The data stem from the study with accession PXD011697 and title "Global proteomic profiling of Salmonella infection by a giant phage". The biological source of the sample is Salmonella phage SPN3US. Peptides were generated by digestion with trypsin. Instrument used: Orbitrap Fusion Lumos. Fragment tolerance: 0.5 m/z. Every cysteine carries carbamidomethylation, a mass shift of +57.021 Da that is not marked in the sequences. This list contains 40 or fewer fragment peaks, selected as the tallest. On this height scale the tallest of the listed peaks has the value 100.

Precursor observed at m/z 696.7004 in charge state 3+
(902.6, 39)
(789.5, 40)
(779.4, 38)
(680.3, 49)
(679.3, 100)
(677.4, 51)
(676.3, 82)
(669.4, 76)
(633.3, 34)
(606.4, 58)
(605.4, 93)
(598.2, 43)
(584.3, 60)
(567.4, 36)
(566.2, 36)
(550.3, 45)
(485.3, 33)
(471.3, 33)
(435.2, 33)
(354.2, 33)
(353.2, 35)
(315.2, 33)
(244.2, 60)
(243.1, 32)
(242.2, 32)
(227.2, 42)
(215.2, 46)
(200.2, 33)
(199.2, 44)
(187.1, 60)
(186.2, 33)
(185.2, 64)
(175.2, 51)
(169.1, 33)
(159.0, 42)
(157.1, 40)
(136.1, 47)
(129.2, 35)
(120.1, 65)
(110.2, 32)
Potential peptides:
1. GADAPGIAMTDGEILAGIFLR, probability 90%
Chemical formula: C92H150N24O29S; Explained intensity: 29%; Bond coverage: 8 of 20; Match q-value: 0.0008; Precursor neutral mass: 2087.079 Da; Residues the ladder does not order: G1-D3, P5-E13, G17-I18, F19-L20
Fragment ions:
(902.6, 39) y8+
(789.5, 40) y7+
(779.4, 38) unknown
(680.3, 49) unknown
(679.3, 100) unknown
(677.4, 51) unknown
(676.3, 82) y6+
(669.4, 76) unknown
(633.3, 34) unknown
(606.4, 58) unknown
(605.4, 93) y5+
(598.2, 43) unknown
(584.3, 60) unknown
(567.4, 36) unknown
(566.2, 36) unknown
(550.3, 45) unknown
(485.3, 33) unknown
(471.3, 33) unknown
(435.2, 33) y3+
(354.2, 33) unknown
(353.2, 35) unknown
(315.2, 33) b4+
(244.2, 60) b3+
(243.1, 32) unknown
(242.2, 32) unknown
(227.2, 42) unknown
(215.2, 46) unknown
(200.2, 33) unknown
(199.2, 44) unknown
(187.1, 60) unknown
(186.2, 33) unknown
(185.2, 64) unknown
(175.2, 51) y1+
(169.1, 33) unknown
(159.0, 42) unknown
(157.1, 40) y1-H2O+
(136.1, 47) unknown
(129.2, 35) unknown
(120.1, 65) imm(F)
(110.2, 32) unknown